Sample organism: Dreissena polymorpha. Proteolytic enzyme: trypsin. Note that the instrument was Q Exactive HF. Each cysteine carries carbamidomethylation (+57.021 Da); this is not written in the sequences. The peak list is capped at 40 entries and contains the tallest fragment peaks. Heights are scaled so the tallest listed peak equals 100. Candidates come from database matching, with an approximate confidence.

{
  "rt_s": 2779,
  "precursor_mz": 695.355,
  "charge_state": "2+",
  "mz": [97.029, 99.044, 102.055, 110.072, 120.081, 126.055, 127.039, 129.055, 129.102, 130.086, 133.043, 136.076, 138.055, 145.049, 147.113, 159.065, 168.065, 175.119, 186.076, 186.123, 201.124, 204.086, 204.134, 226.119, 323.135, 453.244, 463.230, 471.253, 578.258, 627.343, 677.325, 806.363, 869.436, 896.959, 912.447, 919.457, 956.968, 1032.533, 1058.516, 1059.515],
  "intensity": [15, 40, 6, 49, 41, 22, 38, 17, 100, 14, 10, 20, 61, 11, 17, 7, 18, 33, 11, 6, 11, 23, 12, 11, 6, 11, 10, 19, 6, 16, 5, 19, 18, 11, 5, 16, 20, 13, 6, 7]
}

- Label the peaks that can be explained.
  147.113 [y1]; 204.134 [y2]; 463.230 [y4]; 578.258 [y5]; 677.325 [y6]; 806.363 [y7]; 919.457 [y8]; 1032.533 [y9]; 471.253 [b4]; 129.102 [y1-H2O]; 130.086 [y1-NH3]; 186.123 [y2-H2O]; 453.244 [b4-H2O]; 102.055 [Imm-E]; 133.043 [Imm-C(cam)]

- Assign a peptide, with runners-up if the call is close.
  DNKLIEVDCVGK
ID confidence: 99%
Alternative assignments: n/a

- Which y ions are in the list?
  y1, y2, y4, y5, y6, y7, y8 and y9.

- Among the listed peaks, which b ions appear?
  b4.

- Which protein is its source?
  ADF-H domain-containing protein (DPMN_093835, A0A9D4R2Y1), residues 53 to 64.

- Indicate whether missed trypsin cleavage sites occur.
  Uncut after K3; total 1.